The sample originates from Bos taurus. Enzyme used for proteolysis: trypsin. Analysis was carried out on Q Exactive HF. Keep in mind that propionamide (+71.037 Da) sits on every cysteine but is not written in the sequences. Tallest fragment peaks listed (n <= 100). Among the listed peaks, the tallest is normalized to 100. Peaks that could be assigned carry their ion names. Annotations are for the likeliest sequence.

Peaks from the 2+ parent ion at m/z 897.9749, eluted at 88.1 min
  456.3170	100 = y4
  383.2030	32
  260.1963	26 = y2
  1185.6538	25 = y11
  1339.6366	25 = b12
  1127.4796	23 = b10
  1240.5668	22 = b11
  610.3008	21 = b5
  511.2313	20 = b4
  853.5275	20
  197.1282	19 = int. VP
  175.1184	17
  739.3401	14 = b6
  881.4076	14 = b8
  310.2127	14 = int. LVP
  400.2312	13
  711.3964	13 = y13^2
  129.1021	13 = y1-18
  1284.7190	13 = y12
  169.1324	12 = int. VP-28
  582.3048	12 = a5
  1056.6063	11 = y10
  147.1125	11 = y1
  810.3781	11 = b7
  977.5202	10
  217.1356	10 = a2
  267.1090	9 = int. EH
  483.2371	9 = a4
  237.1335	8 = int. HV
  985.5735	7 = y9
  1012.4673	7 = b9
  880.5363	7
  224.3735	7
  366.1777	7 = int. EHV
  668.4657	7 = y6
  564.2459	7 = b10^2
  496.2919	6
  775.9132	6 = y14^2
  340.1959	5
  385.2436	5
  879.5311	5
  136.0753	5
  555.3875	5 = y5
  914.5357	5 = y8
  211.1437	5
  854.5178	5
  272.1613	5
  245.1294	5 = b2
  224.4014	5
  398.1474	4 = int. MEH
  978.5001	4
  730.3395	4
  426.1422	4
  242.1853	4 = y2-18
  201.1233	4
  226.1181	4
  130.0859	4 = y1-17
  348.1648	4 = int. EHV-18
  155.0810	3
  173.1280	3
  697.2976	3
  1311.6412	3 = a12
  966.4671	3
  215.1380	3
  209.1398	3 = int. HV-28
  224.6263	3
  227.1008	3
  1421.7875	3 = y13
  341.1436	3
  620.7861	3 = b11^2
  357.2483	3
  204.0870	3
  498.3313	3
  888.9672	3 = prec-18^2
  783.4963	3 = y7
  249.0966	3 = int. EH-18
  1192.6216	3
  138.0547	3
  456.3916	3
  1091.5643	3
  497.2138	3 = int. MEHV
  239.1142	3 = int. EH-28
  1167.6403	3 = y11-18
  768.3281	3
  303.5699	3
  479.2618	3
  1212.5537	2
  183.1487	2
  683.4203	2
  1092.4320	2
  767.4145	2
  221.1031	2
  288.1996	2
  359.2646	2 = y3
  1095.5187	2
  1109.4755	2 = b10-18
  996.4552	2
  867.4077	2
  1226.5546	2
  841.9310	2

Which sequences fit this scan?
IMEHVEAAMDLVPVLK
P(correct): 0.99